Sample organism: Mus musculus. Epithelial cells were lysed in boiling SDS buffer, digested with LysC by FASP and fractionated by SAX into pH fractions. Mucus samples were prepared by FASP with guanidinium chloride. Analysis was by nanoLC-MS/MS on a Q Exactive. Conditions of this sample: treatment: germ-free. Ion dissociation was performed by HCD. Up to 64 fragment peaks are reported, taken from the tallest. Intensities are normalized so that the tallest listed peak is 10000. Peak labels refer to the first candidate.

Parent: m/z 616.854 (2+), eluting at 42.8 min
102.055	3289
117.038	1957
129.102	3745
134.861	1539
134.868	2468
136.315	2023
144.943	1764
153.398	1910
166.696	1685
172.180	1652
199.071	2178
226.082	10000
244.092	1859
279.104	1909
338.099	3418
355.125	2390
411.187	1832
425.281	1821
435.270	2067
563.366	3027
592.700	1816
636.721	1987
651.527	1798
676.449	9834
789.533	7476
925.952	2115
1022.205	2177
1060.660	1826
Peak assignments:
563.366 → y4
676.449 → y5 +L
789.533 → y6 +L
244.092 → b2 +EN
129.102 → y1-H2O
226.082 → b2-H2O
355.125 → b3-H2O
102.055 → a1
Candidates: {"ENEALLLRFK": "90%"}
Mods: none
Formula: C56H93N15O16
Monoisotopic mass: 1231.6925 Da
Explained intensity: 51%
Bonds covered: 4 of 9
Neutral mass: 1231.693 Da
Residues the ladder does not order: E1-N2, E3-A4, L7-K10